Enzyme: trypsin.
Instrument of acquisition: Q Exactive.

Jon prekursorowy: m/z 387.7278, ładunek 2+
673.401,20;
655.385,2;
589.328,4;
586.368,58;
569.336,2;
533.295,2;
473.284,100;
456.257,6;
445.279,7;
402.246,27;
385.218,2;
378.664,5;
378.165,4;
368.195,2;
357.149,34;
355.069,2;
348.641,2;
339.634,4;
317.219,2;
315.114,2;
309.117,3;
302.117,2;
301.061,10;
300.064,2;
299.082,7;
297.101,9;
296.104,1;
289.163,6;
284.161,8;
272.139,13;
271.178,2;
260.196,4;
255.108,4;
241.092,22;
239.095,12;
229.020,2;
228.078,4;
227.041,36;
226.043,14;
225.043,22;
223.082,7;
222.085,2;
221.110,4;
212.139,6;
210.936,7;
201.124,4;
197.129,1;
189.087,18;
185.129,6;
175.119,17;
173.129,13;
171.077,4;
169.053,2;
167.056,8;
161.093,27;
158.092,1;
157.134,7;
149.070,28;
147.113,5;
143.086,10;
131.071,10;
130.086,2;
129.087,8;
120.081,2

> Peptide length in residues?
7 residues in total.

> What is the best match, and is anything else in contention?
TSIALNR
Reliability: 99%

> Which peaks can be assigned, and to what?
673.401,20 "y6";
655.385,2 "y6-H2O";
589.328,4 "unknown";
586.368,58 "y5";
569.336,2 "y5-NH3";
533.295,2 "unknown";
473.284,100 "y4";
456.257,6 "y4-NH3";
445.279,7 "unknown";
402.246,27 "y3";
385.218,2 "y3-NH3";
378.664,5 "unknown";
378.165,4 "unknown";
368.195,2 "unknown";
357.149,34 "unknown";
355.069,2 "unknown";
348.641,2 "unknown";
339.634,4 "unknown";
317.219,2 "unknown";
315.114,2 "unknown";
309.117,3 "unknown";
302.117,2 "unknown";
301.061,10 "unknown";
300.064,2 "unknown";
299.082,7 "unknown";
297.101,9 "unknown";
296.104,1 "unknown";
289.163,6 "y2";
284.161,8 "b3-H2O";
272.139,13 "y2-NH3";
271.178,2 "unknown";
260.196,4 "unknown";
255.108,4 "unknown";
241.092,22 "unknown";
239.095,12 "unknown";
229.020,2 "unknown";
228.078,4 "unknown";
227.041,36 "unknown";
226.043,14 "unknown";
225.043,22 "unknown";
223.082,7 "unknown";
222.085,2 "unknown";
221.110,4 "unknown";
212.139,6 "unknown";
210.936,7 "unknown";
201.124,4 "internal SI";
197.129,1 "unknown";
189.087,18 "b2";
185.129,6 "internal IA";
175.119,17 "y1";
173.129,13 "internal SI-CO";
171.077,4 "b2-H2O";
169.053,2 "unknown";
167.056,8 "unknown";
161.093,27 "a2";
158.092,1 "y1-NH3";
157.134,7 "internal IA-CO";
149.070,28 "unknown";
147.113,5 "unknown";
143.086,10 "unknown";
131.071,10 "unknown";
130.086,2 "unknown";
129.087,8 "unknown";
120.081,2 "unknown"